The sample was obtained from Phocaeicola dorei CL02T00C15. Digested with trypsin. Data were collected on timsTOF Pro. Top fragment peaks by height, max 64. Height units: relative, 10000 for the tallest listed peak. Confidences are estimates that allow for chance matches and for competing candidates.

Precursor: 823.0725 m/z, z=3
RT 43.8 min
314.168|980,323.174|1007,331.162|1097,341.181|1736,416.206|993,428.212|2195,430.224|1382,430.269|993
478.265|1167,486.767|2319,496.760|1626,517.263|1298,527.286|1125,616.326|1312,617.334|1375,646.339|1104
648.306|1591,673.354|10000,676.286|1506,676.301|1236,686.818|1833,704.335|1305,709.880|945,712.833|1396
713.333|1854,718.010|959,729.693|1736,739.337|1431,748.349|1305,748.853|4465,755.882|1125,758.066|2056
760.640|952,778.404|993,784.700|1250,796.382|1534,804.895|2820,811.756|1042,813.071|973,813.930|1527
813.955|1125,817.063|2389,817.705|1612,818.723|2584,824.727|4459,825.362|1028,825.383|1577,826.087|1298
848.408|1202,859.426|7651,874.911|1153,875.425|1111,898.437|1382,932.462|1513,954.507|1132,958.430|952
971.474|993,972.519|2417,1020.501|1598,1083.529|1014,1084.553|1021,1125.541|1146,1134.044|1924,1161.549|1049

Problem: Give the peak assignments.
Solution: internal GSPV (341.18), b4 (416.21), y8++ (430.22), y4 (430.27), y9++ (486.77), b5 (517.26), y6 (616.33), b12++ (648.31), y7 (673.35), b13++ (712.83), b13++ isotope (713.33), b14-H2O++ (739.34), b14++ (748.35), b15-NH3++ (796.38), b15++ (804.90), precursor-H2O+++ (817.06), y8 (859.43), y17++ (932.46), y9-H2O (954.51), y9 (972.52), y20++ (1083.53), y21-NH3++ (1125.54), y21++ (1134.04)

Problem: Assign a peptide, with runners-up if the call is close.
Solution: TVTNTSLGDKDYEALWGEGSPVK
Conf.: confident

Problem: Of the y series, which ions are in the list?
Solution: y4, y6, y7, y8, y9, y17, y20 and y21.

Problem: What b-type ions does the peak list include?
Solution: b4, b5, b12, b13, b14 and b15.

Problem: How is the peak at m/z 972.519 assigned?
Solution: The annotation at m/z 972.519 is y9, which stands for the last 9 residues (LWGEGSPVK), charge 1+.

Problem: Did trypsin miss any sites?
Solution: Cleavage did not occur after K10; the total is 1.